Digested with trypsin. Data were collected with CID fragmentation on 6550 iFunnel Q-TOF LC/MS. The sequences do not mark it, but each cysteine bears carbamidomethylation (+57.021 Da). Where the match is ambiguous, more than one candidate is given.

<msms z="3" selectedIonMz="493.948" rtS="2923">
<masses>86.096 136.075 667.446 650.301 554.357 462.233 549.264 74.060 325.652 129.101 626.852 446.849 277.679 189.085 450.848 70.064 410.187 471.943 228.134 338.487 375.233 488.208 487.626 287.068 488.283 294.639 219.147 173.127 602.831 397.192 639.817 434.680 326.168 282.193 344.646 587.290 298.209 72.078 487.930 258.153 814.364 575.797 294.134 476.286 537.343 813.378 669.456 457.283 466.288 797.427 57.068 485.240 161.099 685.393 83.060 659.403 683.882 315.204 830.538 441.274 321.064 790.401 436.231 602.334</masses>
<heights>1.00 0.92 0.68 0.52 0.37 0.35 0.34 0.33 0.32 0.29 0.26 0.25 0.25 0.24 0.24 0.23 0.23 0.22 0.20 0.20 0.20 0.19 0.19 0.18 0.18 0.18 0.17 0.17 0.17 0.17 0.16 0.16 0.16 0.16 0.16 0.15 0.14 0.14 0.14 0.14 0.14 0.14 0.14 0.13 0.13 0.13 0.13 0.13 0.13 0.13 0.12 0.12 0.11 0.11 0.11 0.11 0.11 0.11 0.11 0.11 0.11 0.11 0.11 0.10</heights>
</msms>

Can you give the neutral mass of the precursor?
The expression (m/z − 1.00728) × 3 evaluates to 1478.822 Da.

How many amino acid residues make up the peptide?
A total of 14 residues.

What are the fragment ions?
462.233  y4
549.264  y5 +S
650.301  y6 +T
813.378  y7 +Y
441.274  b5
554.357  b6 +L
667.446  b7 +L
466.288  b9++ +YT
602.831  b12++ +SGE
258.153  y2-H2O
537.343  b6-NH3
457.283  b9-H2O++
298.209  int. AIL
74.060  immonium T
86.096  immonium L/I
136.075  immonium Y

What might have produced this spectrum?
1. KGAAILLYTSGETR, probability 90%

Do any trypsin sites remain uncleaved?
The count is 1, after K1.

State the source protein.
DEAD-box ATP-dependent RNA helicase 53 (L484_017721, W9T057, Morus notabilis), residues 443 to 456.